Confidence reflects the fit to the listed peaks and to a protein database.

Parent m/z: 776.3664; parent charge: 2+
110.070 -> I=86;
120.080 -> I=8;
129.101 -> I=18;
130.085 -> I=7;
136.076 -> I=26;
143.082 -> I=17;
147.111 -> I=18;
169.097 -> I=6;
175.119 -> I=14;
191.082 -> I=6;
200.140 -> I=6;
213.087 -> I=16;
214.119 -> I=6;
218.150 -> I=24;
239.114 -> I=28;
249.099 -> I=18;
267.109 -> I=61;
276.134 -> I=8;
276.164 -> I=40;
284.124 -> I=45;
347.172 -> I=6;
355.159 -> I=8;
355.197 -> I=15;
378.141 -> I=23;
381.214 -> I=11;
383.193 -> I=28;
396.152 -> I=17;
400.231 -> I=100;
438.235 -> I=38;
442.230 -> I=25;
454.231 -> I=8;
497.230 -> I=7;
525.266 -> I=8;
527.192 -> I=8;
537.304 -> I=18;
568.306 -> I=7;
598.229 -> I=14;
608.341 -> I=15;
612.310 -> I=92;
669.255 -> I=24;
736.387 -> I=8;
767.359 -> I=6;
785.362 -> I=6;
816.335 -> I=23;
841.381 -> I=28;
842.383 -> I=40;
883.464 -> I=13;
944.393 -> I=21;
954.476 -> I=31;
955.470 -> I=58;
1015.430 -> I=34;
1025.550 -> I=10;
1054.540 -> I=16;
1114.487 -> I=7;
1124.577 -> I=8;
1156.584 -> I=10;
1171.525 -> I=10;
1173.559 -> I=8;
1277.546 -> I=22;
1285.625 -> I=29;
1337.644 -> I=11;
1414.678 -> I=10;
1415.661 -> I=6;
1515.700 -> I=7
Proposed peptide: HEEMAAFQAVGYAK
Confidence in the match: secure
Chemical formula: C69H102N18O21S | Theoretical neutral mass: 1550.7188 Da | Precursor error: -0.3 ppm | Explained intensity: 47% | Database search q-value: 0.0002 | Source protein: Thiamine pyrophosphate-containing protein YdaP (ydaP, A0ABY3YWH3) | Residues: 50-63 | Protein's organism: Streptomyces rimosus | Precursor neutral mass: 1550.718 Da | Residues the ladder does not order: none
Marked peaks: H immonium = 110.070 | b_2 = 267.109 | y_4 = 438.235 | b_9 = 1015.430 | y_12 = 1285.625 | a_2 = 239.114 | Y immonium = 136.076 | y_2 = 218.150 | b_7 = 816.335 | b_3-18 = 378.141 | b_8 = 944.393 | y_1 = 147.111 | b_2-18 = 249.099 | y_1-18 = 129.101 | y_5 = 537.304 | b_3 = 396.152 | AA internal = 143.082 | y_6 = 608.341 | b_5 = 598.229 | y_8 = 883.464 | y_3 = 381.214 | y_10 = 1025.550 | b_11 = 1171.525 | y_13 = 1414.678 | y_11 = 1156.584 | F immonium = 120.080 | b_4 = 527.192 | FQ internal = 276.134 | y_1-17 = 130.085 | parent-18^2+ = 767.359 | y_2-18 = 200.140 | AFQ internal = 347.172

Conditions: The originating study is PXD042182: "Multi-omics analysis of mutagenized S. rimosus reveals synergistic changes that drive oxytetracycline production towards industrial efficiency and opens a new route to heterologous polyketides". Sampled organism(s): Streptomyces rimosus subsp. rimosus. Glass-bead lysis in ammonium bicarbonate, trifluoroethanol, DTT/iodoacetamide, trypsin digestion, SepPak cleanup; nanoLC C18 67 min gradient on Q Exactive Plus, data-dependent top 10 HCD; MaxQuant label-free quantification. The sample: material: cells. Protease for the digest: trypsin. Charge deconvolution was applied to those fragments whose charge was readable.